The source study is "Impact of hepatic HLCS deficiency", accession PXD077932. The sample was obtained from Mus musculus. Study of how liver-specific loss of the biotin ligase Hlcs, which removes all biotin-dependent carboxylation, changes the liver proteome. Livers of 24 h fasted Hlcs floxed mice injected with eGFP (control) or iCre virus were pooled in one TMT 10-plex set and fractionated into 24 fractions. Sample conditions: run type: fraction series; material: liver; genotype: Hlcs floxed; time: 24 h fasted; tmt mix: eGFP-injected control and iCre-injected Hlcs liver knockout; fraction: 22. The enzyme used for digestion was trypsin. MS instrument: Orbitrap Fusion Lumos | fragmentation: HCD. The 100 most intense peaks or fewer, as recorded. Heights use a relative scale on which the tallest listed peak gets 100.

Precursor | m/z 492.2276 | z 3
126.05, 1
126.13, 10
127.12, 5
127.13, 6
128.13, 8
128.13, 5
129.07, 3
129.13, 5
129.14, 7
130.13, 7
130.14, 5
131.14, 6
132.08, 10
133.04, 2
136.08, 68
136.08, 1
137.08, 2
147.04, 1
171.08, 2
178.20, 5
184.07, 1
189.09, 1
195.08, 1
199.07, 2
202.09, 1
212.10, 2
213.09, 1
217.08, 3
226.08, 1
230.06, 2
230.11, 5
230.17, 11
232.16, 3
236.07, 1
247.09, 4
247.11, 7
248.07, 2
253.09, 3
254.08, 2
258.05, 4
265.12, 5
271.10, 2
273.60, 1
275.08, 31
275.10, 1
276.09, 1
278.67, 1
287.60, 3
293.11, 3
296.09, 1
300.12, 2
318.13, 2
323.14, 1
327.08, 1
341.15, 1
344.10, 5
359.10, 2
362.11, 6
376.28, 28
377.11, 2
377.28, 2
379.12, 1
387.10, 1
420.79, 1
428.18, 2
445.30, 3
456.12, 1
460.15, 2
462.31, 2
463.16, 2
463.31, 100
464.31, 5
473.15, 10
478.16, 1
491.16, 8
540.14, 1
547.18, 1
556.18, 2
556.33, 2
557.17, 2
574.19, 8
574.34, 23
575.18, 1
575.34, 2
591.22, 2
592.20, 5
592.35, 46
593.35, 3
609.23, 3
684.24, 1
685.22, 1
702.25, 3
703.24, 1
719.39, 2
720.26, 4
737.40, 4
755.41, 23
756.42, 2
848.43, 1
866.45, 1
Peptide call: NC(cam)SETQYESK(tmt)
Posterior probability: 99%
Modifications: carbamidomethylation on C2 and a TMT 6/10/11-plex tag on K10; Chemical formula: C57[13C]4H96N15[15N]O24S; Calculated mass: 1473.6609 Da; Precursor error: +0.1 ppm; Share of listed intensity explained: 84%; Cleavages seen: 7 of 9; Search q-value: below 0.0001; From protein: 14-3-3 protein gamma (Ywhag, P61982); Location: 111-120; Precursor neutral mass: 1473.661 Da
Assigned peaks: reporter ion = 126.13, reporter ion = 127.12, reporter ion = 127.13, reporter ion = 128.13, reporter ion = 128.13, reporter ion = 129.13, reporter ion = 129.14, reporter ion = 130.13, reporter ion = 130.14, reporter ion = 131.14, imm(C(cam)) = 133.04, imm(Y) = 136.08, imm(Y)+i = 137.08, int SE-28 = 189.09, int SE-18 = 199.07, int TQ-18 = 212.10, int SE = 217.08, int C(cam)S-18 = 230.06, int TQ = 230.11, tag ion = 230.17, y2^2 = 232.16, a2 = 247.09, int C(cam)S = 248.07, b2-17 = 258.05, int YE-28 = 265.12, b2 = 275.08, int YE-18 = 275.10, b2+i = 276.09, int YE = 293.11, int SET-18 = 300.12, int SET = 318.13, b3-18 = 344.10, int C(cam)SE-18 = 359.10, b3 = 362.11, y1 = 376.28, int C(cam)SE = 377.11, y1+i = 377.28, y2-18 = 445.30, y2 = 463.31, y2+i = 464.31, b4-18 = 473.15, int C(cam)SET = 478.16, b5-18 = 574.19, y3-18 = 574.34, b5-17 = 575.18, y3-18+i = 575.34, b5 = 592.20, y3 = 592.35, y3+i = 593.35, b6-18 = 702.25, b6-17 = 703.24, b6 = 720.26, y4-18 = 737.40, y4 = 755.41, y4+i = 756.42, y5-17 = 866.45